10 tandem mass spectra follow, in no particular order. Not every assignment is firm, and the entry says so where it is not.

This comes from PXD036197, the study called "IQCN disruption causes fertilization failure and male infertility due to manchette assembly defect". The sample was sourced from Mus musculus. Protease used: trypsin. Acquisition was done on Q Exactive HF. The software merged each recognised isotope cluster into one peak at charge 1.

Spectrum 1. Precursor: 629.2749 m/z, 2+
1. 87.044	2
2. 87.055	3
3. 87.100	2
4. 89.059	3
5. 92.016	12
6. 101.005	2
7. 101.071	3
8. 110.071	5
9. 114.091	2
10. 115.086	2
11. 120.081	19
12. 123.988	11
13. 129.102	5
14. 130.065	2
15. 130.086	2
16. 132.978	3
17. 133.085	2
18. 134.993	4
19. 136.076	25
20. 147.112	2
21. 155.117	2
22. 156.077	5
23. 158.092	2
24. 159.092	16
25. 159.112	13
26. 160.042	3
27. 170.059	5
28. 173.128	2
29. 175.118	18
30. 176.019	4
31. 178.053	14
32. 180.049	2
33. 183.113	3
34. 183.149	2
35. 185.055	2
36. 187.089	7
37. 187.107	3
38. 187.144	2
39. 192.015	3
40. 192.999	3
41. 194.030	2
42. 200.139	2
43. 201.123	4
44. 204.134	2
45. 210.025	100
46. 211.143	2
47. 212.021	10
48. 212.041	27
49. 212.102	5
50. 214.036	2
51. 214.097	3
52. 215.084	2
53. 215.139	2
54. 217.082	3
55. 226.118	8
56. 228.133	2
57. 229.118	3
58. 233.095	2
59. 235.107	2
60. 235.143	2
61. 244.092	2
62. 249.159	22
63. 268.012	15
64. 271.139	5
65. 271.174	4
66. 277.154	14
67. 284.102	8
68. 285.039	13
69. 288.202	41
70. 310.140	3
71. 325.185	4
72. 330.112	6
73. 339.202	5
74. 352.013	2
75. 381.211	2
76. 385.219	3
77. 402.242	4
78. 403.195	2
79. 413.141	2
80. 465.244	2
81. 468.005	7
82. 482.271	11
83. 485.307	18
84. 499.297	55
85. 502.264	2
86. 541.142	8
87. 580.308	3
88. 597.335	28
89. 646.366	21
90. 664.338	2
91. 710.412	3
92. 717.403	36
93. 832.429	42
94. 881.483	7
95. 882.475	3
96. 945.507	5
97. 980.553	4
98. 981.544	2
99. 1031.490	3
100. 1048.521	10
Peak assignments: 87.06 is immonium N, 120.08 is immonium F, 158.09 is y1-NH3, 175.12 is y1, 271.17 is y2-NH3, 288.20 is y2, 385.22 is y3-NH3, 402.24 is y3, 664.34 is y5
Putative peptide: DDFSEFDNLR
Confidence in the match: 90%

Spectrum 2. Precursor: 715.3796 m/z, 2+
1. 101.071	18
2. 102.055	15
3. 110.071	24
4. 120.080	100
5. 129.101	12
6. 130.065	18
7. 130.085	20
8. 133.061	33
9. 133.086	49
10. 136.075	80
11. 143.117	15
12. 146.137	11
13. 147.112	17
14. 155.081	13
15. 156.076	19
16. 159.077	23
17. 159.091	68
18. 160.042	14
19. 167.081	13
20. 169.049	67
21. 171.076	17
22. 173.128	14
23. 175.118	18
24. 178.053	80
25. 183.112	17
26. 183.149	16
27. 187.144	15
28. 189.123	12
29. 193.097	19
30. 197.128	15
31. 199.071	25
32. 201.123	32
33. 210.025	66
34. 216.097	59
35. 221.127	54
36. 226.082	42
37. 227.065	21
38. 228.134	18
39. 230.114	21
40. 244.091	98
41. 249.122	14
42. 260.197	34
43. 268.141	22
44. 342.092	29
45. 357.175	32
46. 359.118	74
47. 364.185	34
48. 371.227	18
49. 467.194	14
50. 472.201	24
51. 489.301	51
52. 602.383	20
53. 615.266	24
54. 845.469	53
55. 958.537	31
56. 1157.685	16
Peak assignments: 101.07 is immonium Q, 102.06 is immonium E, 129.10 is y1-H2O, 130.09 is y1-NH3, 147.11 is y1, 216.10 is a2, 226.08 is b2-H2O, 227.07 is b2-NH3, 244.09 is b2, 260.20 is y2, 342.09 is b3-NH3, 357.18 is LNE internal, 359.12 is b3, 371.23 is y3-NH3, 472.20 is b4, 489.30 is y4, 602.38 is y5, 845.47 is y7
Putative peptide: NEDLLNEITQLK
Confidence in the match: 99%

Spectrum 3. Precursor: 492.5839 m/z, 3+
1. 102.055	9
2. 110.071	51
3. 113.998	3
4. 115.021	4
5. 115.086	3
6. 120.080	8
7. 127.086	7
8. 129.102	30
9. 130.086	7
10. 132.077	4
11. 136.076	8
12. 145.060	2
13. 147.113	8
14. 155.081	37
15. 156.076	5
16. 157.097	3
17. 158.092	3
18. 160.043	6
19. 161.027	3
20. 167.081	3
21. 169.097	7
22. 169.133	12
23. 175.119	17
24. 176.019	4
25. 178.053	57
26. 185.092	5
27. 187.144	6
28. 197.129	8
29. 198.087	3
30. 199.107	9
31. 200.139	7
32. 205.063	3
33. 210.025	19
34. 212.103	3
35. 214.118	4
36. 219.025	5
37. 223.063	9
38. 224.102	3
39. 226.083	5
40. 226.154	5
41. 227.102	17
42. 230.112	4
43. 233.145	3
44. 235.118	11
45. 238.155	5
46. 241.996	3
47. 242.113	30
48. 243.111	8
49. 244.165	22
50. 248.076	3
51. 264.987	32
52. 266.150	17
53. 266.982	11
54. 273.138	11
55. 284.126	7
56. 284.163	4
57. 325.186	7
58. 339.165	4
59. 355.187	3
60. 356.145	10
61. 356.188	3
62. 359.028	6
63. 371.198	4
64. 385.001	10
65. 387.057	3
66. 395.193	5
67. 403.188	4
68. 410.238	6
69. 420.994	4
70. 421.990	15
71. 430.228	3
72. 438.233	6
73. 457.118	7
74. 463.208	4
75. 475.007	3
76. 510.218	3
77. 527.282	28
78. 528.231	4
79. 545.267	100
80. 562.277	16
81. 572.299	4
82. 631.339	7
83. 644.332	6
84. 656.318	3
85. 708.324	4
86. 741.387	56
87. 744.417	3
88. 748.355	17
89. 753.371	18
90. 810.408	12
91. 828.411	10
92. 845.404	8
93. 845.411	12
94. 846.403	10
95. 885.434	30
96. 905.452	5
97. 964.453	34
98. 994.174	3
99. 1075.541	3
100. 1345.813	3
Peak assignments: 102.06 is immonium E, 129.10 is y1-H2O, 130.09 is y1-NH3, 147.11 is y1, 200.14 is b2, 226.15 is y2-H2O, 233.15 is b5++, 244.17 is y2, 430.23 is y4, 527.28 is y5, 656.32 is y6, 753.37 is y7
Putative peptide: AKPAPEEPEPGEPK
Confidence in the match: 90%

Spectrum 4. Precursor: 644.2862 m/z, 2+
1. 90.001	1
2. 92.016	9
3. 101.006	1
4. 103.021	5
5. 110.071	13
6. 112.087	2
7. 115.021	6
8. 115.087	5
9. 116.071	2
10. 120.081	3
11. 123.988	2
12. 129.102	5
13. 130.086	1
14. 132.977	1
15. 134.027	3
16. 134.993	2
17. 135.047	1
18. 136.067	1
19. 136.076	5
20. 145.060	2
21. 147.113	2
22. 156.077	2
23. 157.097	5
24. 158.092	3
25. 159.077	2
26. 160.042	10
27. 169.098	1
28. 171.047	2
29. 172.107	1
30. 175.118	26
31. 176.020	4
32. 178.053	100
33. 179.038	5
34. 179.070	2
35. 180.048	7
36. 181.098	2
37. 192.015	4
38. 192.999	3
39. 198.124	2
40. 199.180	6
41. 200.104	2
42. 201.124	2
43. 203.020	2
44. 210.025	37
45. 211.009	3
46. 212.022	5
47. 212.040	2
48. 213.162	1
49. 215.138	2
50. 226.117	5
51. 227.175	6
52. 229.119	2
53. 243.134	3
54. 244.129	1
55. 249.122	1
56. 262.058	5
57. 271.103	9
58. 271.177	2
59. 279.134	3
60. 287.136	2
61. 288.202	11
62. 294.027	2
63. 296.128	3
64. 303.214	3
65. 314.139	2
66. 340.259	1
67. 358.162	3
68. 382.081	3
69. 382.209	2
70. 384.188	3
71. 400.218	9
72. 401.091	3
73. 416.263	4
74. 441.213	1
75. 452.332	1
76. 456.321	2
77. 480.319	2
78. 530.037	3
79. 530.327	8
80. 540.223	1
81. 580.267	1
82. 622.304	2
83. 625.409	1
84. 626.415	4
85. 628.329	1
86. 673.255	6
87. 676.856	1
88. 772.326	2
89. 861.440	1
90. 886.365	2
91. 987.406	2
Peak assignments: 110.07 is immonium H, 129.10 is a2, 157.10 is b2, 226.12 is b3-H2O, 244.13 is b3, 271.10 is y2, 384.19 is y3, 673.26 is y5, 772.33 is y6, 886.37 is y7, 987.41 is y8
Putative peptide: VGSGTNVC[+57.0215]ELHD
Confidence in the match: 90%

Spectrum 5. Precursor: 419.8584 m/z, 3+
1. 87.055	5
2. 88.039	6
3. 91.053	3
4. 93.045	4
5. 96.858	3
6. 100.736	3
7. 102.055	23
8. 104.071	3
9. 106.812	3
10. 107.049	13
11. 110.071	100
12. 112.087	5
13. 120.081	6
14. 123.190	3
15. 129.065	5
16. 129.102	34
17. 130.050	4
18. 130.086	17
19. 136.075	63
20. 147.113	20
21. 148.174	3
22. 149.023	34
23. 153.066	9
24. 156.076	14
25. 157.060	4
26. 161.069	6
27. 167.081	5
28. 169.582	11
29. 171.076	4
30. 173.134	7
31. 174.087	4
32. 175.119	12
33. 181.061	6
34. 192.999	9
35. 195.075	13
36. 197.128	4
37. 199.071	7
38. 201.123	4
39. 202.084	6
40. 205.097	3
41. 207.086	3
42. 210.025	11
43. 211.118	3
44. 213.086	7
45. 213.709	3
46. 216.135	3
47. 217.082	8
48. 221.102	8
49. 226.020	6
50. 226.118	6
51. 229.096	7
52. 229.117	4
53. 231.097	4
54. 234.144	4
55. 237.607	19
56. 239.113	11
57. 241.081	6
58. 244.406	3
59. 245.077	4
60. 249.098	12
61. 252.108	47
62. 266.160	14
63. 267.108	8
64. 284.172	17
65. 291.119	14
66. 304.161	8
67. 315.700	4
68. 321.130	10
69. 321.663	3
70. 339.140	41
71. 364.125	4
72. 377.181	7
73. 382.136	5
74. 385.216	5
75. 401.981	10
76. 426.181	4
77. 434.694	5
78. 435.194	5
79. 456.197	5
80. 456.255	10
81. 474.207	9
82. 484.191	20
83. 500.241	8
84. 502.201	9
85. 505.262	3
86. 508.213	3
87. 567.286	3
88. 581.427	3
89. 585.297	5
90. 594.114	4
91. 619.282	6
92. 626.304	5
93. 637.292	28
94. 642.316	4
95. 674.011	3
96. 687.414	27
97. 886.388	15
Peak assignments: 88.04 is immonium D, 102.06 is a1, 110.07 is immonium H, 129.10 is y1-H2O, 130.09 is y1-NH3, 147.11 is y1, 231.10 is a2, 241.08 is b2-H2O, 321.66 is y5++, 364.13 is DEH-H2O internal, 377.18 is y6-H2O++, 382.14 is DEH internal, 434.69 is y7-H2O++, 435.19 is y7-H2O++ iso1, 500.24 is y8++, 505.26 is y4, 642.32 is y5, 886.39 is y7
Putative peptide: EELDEHDKDK
Confidence in the match: 98%

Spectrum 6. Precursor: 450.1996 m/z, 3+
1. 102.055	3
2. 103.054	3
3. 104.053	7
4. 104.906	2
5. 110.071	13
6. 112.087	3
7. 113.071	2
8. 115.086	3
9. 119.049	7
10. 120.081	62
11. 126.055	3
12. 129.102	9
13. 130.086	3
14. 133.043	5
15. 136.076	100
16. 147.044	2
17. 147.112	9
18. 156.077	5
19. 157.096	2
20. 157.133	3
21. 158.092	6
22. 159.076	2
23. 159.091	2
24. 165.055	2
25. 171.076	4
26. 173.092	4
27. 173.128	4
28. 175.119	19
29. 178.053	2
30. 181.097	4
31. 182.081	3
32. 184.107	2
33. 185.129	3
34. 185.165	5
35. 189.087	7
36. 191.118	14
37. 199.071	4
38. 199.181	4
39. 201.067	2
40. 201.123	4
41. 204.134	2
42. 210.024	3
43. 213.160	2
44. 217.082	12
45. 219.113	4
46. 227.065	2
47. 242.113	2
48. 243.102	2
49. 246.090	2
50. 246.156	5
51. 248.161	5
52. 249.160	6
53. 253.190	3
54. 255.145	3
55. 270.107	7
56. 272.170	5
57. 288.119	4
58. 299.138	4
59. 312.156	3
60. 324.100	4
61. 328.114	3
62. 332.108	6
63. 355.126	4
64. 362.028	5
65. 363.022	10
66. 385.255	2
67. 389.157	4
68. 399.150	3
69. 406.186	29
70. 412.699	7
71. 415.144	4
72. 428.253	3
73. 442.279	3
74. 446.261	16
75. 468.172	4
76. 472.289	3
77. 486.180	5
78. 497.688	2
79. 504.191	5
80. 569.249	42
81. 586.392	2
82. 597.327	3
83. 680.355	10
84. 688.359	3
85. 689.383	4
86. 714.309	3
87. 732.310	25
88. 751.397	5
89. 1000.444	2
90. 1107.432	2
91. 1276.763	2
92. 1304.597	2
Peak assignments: 102.06 is immonium E, 112.09 is immonium R-NH3, 133.04 is immonium C(cam), 136.08 is immonium Y, 157.13 is AL-CO internal, 158.09 is y1-NH3, 173.09 is TA internal, 175.12 is y1, 185.13 is AL internal, 189.09 is a2, 199.07 is b2-H2O, 217.08 is b2, 246.16 is y2, 270.11 is DTA-H2O internal, 288.12 is DTA internal, 324.10 is YC[+57.0215] internal, 332.11 is b3, 389.16 is y3-NH3, 406.19 is y3, 415.14 is b4-H2O, 486.18 is b5-H2O, 504.19 is b5, 569.25 is y4, 732.31 is y5, 1000.44 is y8-NH3
Putative peptide: SEDTALYYC[+57.0215]AR
Confidence in the match: 50%
Could also be: SEDTAIYYC[+57.0215]AR - 50%

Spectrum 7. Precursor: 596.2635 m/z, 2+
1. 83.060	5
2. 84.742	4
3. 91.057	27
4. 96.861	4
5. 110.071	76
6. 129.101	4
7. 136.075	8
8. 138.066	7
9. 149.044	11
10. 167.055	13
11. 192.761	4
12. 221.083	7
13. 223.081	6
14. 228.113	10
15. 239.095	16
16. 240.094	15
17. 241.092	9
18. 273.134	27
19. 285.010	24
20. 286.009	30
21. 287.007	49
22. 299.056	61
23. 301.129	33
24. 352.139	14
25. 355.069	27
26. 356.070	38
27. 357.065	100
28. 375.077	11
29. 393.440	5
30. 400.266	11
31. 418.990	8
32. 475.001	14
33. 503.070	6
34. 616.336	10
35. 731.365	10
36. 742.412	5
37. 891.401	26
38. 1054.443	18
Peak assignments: 110.07 is immonium H, 136.08 is immonium Y, 273.13 is a2, 301.13 is b2, 400.27 is y3, 616.34 is y5, 731.37 is y6, 891.40 is y7, 1054.44 is y8
Putative peptide: HYC[+57.0215]DSEKPR
Confidence in the match: 99%

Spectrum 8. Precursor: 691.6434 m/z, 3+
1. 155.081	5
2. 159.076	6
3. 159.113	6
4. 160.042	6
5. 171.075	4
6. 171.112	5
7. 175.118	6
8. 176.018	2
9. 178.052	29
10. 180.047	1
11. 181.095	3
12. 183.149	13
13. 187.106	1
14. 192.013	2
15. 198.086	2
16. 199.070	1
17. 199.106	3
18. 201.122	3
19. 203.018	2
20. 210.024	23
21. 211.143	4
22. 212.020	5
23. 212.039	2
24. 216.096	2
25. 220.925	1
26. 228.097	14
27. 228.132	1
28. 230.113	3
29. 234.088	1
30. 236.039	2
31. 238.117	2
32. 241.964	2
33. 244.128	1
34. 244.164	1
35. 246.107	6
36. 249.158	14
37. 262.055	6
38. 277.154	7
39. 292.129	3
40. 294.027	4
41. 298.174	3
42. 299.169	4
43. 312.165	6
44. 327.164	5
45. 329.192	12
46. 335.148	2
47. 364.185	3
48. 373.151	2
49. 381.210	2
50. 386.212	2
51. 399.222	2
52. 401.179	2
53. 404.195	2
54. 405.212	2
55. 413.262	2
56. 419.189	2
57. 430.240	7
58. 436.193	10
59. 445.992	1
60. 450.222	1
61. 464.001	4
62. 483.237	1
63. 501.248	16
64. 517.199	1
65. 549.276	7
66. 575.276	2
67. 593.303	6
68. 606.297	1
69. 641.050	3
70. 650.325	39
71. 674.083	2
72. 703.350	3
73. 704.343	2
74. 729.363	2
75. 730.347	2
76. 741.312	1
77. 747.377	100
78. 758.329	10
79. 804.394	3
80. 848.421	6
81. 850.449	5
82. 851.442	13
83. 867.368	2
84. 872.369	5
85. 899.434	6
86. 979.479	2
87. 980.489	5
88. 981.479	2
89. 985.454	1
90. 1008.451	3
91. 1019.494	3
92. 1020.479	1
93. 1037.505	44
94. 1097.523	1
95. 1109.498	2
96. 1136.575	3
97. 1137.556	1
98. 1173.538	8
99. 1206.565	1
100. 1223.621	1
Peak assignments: 175.12 is y1, 249.16 is a2, 277.15 is b2, 312.17 is y3-NH3, 329.19 is y3, 405.21 is b3, 419.19 is TPGY internal, 430.24 is y4, 593.30 is y5, 650.33 is y6, 729.36 is y7-H2O, 730.35 is y7-NH3, 747.38 is y7, 848.42 is y8, 867.37 is b8, 1008.45 is y9, 1109.50 is y10, 1206.57 is y11
Putative peptide: LYQSGC[+57.0215]TGPTC[+57.0215]TPGYTPGR
Confidence in the match: 99%

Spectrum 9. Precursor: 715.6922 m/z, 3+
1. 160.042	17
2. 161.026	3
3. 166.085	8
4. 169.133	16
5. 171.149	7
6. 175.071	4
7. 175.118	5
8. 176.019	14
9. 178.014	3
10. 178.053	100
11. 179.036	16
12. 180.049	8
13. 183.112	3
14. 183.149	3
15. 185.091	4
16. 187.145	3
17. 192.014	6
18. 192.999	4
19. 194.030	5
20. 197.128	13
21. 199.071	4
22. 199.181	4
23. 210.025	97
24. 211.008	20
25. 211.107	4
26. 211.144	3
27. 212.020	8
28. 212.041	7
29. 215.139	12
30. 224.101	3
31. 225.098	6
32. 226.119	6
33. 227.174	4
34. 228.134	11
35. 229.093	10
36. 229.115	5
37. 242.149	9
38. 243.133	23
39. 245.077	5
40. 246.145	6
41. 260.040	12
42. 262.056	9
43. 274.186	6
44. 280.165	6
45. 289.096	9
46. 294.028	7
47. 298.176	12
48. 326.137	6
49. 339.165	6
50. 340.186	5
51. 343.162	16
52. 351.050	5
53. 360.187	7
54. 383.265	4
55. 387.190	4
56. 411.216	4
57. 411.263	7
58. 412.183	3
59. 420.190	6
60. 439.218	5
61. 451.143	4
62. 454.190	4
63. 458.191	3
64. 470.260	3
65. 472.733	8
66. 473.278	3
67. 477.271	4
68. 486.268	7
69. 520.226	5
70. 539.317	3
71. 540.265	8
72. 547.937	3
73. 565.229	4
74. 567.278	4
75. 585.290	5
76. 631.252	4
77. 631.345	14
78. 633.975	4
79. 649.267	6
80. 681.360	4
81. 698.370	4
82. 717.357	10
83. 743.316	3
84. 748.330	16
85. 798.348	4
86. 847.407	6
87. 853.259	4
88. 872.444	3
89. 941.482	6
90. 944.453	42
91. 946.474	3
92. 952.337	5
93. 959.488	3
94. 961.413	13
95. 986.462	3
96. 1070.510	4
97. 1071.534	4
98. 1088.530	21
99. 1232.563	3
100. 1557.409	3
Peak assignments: 387.19 is y3-H2O, 472.73 is y8++, 520.23 is y4, 585.29 is y10-NH3++, 631.25 is y5-H2O, 631.35 is b5, 649.27 is y5, 748.33 is y6, 847.41 is y7, 872.44 is b8, 941.48 is b9-H2O, 944.45 is y8, 959.49 is b9, 1070.51 is b10-H2O, 1088.53 is b10
Putative peptide: KPELYPSGSEIPVVEDEEK
Confidence in the match: 99%

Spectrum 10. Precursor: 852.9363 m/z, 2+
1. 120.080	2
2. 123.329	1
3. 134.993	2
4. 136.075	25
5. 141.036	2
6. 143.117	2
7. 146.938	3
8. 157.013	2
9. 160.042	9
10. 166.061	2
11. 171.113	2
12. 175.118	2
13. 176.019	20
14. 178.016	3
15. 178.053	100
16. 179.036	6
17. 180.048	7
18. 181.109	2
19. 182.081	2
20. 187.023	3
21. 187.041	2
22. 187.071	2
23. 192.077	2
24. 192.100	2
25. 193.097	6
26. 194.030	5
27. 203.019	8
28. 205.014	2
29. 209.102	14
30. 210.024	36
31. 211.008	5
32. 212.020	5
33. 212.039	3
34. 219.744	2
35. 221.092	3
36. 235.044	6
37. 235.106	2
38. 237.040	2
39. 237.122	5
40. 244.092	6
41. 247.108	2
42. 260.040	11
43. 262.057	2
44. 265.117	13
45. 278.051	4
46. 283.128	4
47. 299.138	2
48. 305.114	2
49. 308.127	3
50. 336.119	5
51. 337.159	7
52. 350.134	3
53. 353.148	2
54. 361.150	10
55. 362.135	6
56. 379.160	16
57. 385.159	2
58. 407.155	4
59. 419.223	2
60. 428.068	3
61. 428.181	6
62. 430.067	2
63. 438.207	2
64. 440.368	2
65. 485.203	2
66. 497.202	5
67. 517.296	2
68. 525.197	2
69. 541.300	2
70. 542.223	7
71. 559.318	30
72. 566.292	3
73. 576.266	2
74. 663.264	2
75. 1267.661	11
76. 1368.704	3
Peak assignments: 175.12 is y1, 181.11 is a2, 209.10 is b2, 337.16 is b3, 438.21 is b4, 559.32 is y5, 1267.66 is y12, 1368.70 is y13
Putative peptide: AHQTPAQSLPDPSTVR
Confidence in the match: 90%